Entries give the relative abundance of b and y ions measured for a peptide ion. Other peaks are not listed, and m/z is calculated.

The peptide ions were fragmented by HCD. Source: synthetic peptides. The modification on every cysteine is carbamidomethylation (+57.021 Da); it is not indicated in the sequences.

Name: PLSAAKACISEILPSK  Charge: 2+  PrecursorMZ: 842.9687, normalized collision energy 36
> 147.113|16 y_1
> 211.144|18 b_2
> 234.145|27 y_2
> 298.176|16 b_3
> 331.198|100 y_3
> 369.213|12 b_4
> 440.250|11 b_5
> 444.282|17 y_4
> 500.268|1 b_10++
> 557.366|3 y_5
> 564.790|6 b_11++
> 568.345|7 b_6
> 639.382|7 b_7
> 737.900|3 y_14++
> 773.440|5 y_7
> 799.413|7 b_8
> 912.497|6 b_9
> 999.529|2 b_10
> 1046.555|4 y_9
> 1117.592|8 y_10
> 1128.572|13 b_11
> 1241.656|6 b_12
> 1245.687|5 y_11
> 1316.724|2 y_12
> 1354.740|5 b_13

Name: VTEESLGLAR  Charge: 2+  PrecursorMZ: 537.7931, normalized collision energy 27
> 175.119|5 y_1
> 201.123|52 b_2
> 246.156|13 y_2
> 308.692|2 y_6++
> 330.166|5 b_3
> 359.240|6 y_3
> 416.262|52 y_4
> 437.735|6 y_8++
> 459.209|7 b_4
> 488.259|24 y_9++
> 546.241|3 b_5
> 616.378|46 y_6
> 659.325|2 b_6
> 745.420|51 y_7
> 874.463|100 y_8
> 975.511|32 y_9

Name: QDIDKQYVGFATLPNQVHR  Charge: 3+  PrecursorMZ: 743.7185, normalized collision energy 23
> 175.119|3 y_1
> 312.178|3 y_2
> 375.704|17 y_6++
> 432.246|3 y_7++
> 482.770|7 y_8++
> 597.793|7 b_10++
> 633.312|10 b_11++
> 683.836|14 b_12++
> 740.378|3 b_13++
> 750.401|100 y_6
> 751.399|34 y_13++
> 863.485|7 y_7
> 964.532|14 y_8
> 1035.569|7 y_9

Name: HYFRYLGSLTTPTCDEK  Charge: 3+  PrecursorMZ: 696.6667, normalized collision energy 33
> 147.113|21 y_1
> 276.155|29 y_2
> 301.130|33 b_2
> 302.653|6 b_4++
> 375.160|21 y_6++
> 384.185|2 b_5++
> 391.182|11 y_3
> 425.684|5 y_7++
> 440.727|8 b_6++
> 469.238|12 b_7++
> 512.754|40 b_8++
> 551.213|21 y_4
> 569.296|21 b_9++
> 604.299|4 b_4
> 619.819|18 b_10++
> 652.261|11 y_5
> 670.343|12 b_11++
> 749.313|100 y_6
> 769.394|2 b_13++
> 820.901|2 y_14++
> 850.361|29 y_7
> 880.446|7 b_6
> 894.435|30 y_15++
> 937.468|9 b_7
> 951.409|26 y_8
> 975.967|35 y_16++
> 1024.500|17 b_8
> 1137.584|12 b_9
> 1208.546|5 y_11
> 1238.632|8 b_10
> 1339.679|7 b_11

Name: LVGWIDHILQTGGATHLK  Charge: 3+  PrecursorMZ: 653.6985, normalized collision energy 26
> 147.113|2 y_1
> 213.160|19 b_2
> 260.197|1 y_2
> 270.181|3 b_3
> 392.719|3 y_8++
> 456.261|2 b_4
> 456.749|2 y_9++
> 569.345|1 b_5
> 588.332|3 b_10++
> 626.362|5 y_6
> 638.362|3 y_12++
> 638.856|4 b_11++
> 683.383|11 y_7
> 695.875|5 y_13++
> 752.418|11 y_14++
> 784.431|12 y_8
> 821.430|2 b_7
> 845.457|7 y_15++
> 850.449|1 b_16++
> 873.968|100 y_16++
> 906.991|1 b_17++
> 912.490|5 y_9
> 923.502|10 y_17++
> 934.515|3 b_8
> 1025.574|4 y_10
> 1047.599|4 b_9
> 1175.657|2 b_10

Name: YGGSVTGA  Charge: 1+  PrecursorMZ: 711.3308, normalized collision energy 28
> 248.124|21 y_3
> 347.193|32 y_4
> 365.146|18 b_4
> 434.225|16 y_5
> 464.214|100 b_5
> 491.246|14 y_6
> 565.262|94 b_6
> 622.283|24 b_7

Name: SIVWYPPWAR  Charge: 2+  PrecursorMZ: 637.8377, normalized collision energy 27
> 175.119|1 y_1
> 201.123|37 b_2
> 300.192|24 b_3
> 313.674|11 y_5++
> 395.206|3 y_6++
> 486.271|16 b_4
> 488.245|2 y_7++
> 529.288|5 y_4
> 537.780|2 y_8++
> 626.341|100 y_5
> 649.334|6 b_5
> 789.404|57 y_6
> 975.484|43 y_7
> 1074.552|14 y_8

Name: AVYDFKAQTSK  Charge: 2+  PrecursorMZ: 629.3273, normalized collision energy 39
> 147.113|29 y_1
> 171.113|63 b_2
> 234.145|39 y_2
> 331.695|6 y_6++
> 334.176|3 b_3
> 335.193|39 y_3
> 405.229|19 y_7++
> 449.203|7 b_4
> 462.235|16 b_8++
> 462.743|14 y_8++
> 463.251|30 y_4
> 534.288|100 y_5
> 544.275|17 y_9++
> 593.809|2 y_10++
> 596.271|2 b_5
> 662.383|43 y_6
> 724.366|2 b_6
> 795.404|3 b_7
> 809.452|42 y_7
> 924.479|33 y_8
> 1087.542|27 y_9

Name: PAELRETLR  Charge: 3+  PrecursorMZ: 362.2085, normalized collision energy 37
> 169.097|11 b_2
> 175.119|100 y_1
> 288.203|14 y_2
> 298.140|5 b_3
> 337.701|7 y_5++
> 389.251|30 y_3
> 394.243|87 y_6++
> 411.224|2 b_4
> 458.764|15 y_7++
> 494.283|94 y_8++
> 518.293|50 y_4
> 674.394|1 y_5
> 787.478|2 y_6